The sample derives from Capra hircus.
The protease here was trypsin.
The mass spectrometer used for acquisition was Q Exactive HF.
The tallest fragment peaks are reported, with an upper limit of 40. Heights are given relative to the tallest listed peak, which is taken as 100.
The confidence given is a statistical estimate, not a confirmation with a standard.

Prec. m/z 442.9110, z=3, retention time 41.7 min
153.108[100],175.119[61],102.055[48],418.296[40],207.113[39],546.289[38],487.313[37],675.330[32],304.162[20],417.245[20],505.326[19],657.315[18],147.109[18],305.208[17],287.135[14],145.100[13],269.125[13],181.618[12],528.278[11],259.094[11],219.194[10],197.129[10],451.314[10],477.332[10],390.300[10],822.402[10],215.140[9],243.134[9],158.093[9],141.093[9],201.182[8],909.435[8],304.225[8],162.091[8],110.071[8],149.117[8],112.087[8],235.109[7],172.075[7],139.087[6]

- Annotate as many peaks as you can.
  imm. E 102.055, imm. R-NH3 112.087, y(1)-NH3+ 158.093, y(1)+ 175.119, int. SF-CO 207.113, int. EI-CO 215.140, int. SF 235.109, int. EI 243.134, int. EE 259.094, y(2)-NH3+ 287.135, y(2)+ 304.162, a(1)+ 390.300, y(3)+ 417.245, b(1)+ 418.296, a(2)+ 477.332, b(2)-H2O+ 487.313, b(2)+ 505.326, y(4)-H2O+ 528.278, y(4)+ 546.289, y(5)-H2O+ 657.315, y(5)+ 675.330, y(6)+ 822.402, y(7)+ 909.435

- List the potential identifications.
  - [+304.2054]-LSFEEIER (prob. 0.99)

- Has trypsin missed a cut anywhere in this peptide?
  None were missed.

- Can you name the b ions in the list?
  b1 and b2.

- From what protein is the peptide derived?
  Nexilin (NEXN, A0A452EW88), residues 298 to 305 (other genes whose proteins hold it: 3).